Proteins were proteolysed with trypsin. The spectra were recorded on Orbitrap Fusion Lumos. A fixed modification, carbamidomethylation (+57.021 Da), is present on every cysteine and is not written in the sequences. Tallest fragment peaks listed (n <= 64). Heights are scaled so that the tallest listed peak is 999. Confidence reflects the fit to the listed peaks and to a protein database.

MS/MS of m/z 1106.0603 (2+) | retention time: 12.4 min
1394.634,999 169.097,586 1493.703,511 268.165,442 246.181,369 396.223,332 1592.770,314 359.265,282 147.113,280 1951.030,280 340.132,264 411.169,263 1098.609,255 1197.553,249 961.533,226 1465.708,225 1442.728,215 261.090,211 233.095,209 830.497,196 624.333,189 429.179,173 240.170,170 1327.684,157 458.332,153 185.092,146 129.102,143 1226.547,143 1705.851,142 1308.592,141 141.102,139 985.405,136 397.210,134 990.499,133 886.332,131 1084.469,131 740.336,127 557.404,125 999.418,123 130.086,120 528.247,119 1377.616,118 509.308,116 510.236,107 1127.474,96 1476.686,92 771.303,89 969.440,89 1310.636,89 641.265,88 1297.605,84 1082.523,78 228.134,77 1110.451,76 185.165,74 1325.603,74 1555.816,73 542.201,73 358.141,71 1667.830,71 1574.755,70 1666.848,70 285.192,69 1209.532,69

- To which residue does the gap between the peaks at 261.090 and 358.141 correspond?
  The match is proline (P): gap 97.051, residue mass 97.053.

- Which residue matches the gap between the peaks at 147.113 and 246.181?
  Taking the difference yields 99.068, in agreement with valine (V), residue mass 99.068.

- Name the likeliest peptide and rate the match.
  EMPAVQLDTQHMGTDVVIVK
Reliability: firm

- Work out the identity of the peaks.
  129.102 (y1-H2O), 130.086 (y1-NH3), 147.113 (y1), 233.095 (a2), 246.181 (y2), 261.090 (b2), 268.165 (int PAV), 340.132 (b3-H2O), 358.141 (b3), 359.265 (y3), 396.223 (int PAVQ), 411.169 (b4-H2O), 429.179 (b4), 458.332 (y4), 509.308 (int PAVQL), 510.236 (b5-H2O), 528.247 (b5), 557.404 (y5), 624.333 (int PAVQLD), 830.497 (y8), 961.533 (y9), 1442.728 (y13), 1555.816 (y14), 1666.848 (y15-NH3), 1951.030 (y18)